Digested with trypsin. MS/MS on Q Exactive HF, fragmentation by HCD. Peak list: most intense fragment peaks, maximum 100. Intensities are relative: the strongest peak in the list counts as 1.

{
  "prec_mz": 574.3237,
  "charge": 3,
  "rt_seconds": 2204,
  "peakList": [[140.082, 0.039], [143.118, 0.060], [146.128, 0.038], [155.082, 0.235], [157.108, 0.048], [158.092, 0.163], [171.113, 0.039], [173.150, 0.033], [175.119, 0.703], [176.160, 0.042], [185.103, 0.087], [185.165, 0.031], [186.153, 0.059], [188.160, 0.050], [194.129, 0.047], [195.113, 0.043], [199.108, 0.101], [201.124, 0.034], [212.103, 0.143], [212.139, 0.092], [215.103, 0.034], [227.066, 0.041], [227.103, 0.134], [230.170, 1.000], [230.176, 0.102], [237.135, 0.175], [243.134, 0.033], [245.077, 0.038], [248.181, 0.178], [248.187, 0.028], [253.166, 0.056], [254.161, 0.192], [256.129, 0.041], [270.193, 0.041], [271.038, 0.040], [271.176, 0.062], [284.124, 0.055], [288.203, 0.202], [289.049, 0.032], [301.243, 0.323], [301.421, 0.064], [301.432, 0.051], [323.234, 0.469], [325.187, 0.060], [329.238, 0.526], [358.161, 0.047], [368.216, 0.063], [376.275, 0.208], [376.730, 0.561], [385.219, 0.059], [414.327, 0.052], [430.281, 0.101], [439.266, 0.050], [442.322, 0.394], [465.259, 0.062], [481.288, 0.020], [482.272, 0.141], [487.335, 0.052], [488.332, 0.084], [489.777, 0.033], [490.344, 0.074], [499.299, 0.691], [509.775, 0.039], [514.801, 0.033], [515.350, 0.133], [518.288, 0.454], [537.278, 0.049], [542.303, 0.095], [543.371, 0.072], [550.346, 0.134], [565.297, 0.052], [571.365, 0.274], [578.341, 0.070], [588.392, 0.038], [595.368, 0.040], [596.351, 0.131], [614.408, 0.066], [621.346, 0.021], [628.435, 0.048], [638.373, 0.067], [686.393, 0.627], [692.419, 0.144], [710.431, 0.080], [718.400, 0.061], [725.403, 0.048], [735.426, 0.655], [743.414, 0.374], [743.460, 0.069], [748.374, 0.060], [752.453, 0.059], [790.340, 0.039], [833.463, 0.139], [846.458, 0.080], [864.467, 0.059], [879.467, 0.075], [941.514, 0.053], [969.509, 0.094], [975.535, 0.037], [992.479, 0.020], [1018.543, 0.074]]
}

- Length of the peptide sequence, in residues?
  Residue count: 13.

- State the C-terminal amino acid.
  The residue is arginine (R).

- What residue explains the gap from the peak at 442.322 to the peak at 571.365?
  The residue mass of glutamate (E) is 129.043, which matches the gap of 129.043.

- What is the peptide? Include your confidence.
  1. [TMT6plex]-VIEDGPEPRPNLR (99%)

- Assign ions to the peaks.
  230.17 = cleaved tag; 175.12 = y1; 499.30 = y4; 735.43 = y6-NH3; 686.39 = b4; 376.73 = y6^2; 329.24 = b1; 518.29 = y9^2; 442.32 = b2; 743.41 = b5; 301.24 = a1; 571.37 = b3; 155.08 = internal-GP; 288.20 = y2; 254.16 = internal-PR; 158.09 = y1-NH3; 212.10 = internal-PN; 482.27 = y4-NH3; 227.10 = internal-PE; 199.11 = internal-PE-CO; 969.51 = b7; 1018.54 = y9-NH3; 543.37 = a3; 578.34 = internal-PRPNL; 638.37 = y5-NH3; 368.22 = y6-NH3^2; 271.18 = y2-NH3; 465.26 = internal-PRPN; 325.19 = internal-PNL; 385.22 = y3-NH3; 864.47 = y7-NH3; 752.45 = y6; 284.12 = internal-GPE; 941.51 = a7; 414.33 = a2; 157.11 = y1-H2O; 725.40 = b5-H2O; 358.16 = internal-IED; 270.19 = y2-H2O; 227.07 = internal-ED-H2O; 509.78 = y9-NH3^2; 245.08 = internal-ED; 243.13 = internal-IE; 489.78 = y8^2; 481.29 = y4-H2O

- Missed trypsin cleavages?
  No missed cleavages.

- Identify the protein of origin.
  RNA helicase aquarius (Aqr, Q8CFQ3), residues 607 to 619.

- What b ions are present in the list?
  b1, b2, b3, b4, b5 and b7.